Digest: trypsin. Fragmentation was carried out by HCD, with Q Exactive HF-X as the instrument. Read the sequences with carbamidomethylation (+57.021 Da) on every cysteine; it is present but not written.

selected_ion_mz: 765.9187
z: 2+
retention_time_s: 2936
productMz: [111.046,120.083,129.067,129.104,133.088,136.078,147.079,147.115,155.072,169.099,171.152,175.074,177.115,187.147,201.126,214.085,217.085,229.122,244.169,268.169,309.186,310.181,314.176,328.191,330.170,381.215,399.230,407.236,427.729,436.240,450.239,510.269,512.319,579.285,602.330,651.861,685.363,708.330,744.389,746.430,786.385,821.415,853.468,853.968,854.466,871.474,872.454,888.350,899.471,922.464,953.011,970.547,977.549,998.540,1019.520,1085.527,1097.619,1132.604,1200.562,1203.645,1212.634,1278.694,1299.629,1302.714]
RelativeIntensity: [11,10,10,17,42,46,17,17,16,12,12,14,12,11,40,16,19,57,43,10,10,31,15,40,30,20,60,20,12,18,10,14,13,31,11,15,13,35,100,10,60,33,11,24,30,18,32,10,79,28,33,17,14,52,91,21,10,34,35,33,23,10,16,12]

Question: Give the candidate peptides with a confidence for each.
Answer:
1. EVVAIFQPHTFSR - confident

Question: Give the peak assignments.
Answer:
ion	m/z
immonium F	120.083
a2	201.126
b2	229.122
b3-H2O	310.181
b3	328.191
b4-H2O	381.215
b4	399.230
y4	510.269
b5	512.319
y10²⁺	602.330
y11²⁺	651.861
y6	744.389
y7	872.454
y8	1019.520
y9	1132.604
y10	1203.645
y11	1302.714
Likely also present: TIRDENGIVVDYTIEGDYPK [z=3] - y1 147.115, y2 244.169, y3 407.236, y5 579.285, y6 708.330, b7 786.385, y7 821.415, b8 899.471, y8 922.464, b9 998.540, y9 1085.527, y10 1200.562, b11 1212.634, y11 1299.629